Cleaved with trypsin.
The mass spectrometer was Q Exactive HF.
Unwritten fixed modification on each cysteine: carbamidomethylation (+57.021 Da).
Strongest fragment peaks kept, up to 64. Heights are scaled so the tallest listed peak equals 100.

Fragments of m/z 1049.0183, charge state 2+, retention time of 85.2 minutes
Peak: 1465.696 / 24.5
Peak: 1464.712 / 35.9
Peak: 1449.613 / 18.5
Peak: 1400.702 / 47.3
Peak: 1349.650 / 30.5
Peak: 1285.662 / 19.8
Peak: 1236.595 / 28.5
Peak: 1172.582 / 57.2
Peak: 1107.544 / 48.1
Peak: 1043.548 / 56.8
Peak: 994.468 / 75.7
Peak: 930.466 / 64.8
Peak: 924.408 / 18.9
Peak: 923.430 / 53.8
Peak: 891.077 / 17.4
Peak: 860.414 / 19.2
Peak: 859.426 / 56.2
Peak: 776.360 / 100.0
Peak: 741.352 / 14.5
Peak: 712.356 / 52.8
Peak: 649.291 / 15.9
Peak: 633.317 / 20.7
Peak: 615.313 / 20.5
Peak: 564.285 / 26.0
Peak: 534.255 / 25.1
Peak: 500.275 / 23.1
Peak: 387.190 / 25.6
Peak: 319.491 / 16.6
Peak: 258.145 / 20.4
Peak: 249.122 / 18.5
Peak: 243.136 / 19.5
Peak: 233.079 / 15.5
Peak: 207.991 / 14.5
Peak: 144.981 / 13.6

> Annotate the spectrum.
y4 = 564.29, y6 = 776.36, y7 = 923.43, y8 = 994.47, y9 = 1107.54, y10 = 1236.60, y12 = 1464.71, b3 = 258.15, b4 = 387.19, b5 = 534.26, b6 = 633.32, y8-CH4SO = 930.47, y9-CH4SO = 1043.55, b6-H2O = 615.31, b13-H2O = 1400.70, IE internal = 243.14

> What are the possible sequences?
SGIEFVDLEIAFPDEM[+15.9949]LR
Match probability: 0.99

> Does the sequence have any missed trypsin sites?
Missed cleavages: none.

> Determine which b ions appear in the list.
b3, b4, b5 and b6.